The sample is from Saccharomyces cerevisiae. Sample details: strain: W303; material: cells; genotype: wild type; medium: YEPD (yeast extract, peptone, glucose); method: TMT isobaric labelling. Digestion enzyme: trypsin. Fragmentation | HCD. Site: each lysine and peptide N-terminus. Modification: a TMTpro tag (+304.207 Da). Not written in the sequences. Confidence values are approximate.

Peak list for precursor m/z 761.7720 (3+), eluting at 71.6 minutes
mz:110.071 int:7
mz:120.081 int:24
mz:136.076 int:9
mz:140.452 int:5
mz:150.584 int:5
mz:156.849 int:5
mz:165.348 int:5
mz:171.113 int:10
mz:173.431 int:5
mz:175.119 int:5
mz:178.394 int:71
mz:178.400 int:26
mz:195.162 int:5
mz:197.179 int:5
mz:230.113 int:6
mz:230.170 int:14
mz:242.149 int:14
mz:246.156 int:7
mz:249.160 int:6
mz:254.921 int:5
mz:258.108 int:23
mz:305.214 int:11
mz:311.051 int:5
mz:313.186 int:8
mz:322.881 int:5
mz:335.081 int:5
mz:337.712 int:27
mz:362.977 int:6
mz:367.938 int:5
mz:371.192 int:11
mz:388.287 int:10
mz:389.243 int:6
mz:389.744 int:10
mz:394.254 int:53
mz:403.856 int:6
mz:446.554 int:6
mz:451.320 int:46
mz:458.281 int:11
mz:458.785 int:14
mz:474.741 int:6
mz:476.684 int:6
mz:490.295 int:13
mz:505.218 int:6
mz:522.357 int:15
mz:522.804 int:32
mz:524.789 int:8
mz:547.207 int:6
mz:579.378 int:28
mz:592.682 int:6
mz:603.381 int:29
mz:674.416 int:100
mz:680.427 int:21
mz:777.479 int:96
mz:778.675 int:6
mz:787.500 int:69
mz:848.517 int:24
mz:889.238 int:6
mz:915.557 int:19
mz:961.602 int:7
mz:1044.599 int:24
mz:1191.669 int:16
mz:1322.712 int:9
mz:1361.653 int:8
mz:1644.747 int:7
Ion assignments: 451.320 y1+ | 522.357 y2+ | 579.378 y3+ | 680.427 y4+ | 777.479 y5+ | 389.243 y5++ | 848.517 y6+ | 961.602 y7+ | 490.295 b3+ | 603.381 b4+ | 674.416 b5+ | 787.500 b6+ | 915.557 b7+ | 1044.599 b8+ | 1191.669 b9+ | 1322.712 b10+ | 230.113 int. TGA | 242.149 int. LQ | 258.108 int. QE | 313.186 int. ALQ | 371.192 int. LQE | 120.081 imm F | 305.214 tag ion
First choice: GGALALQEFMIAPTGAK (prob. 99%)
Modified residues: only the fixed ones
Matched intensity: 58%
Bonds covered: 14 of 16
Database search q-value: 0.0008
Observed mass: 2282.294 Da
Specificity: one end was not made by the enzyme
Residues whose order the peaks leave open: G1-A3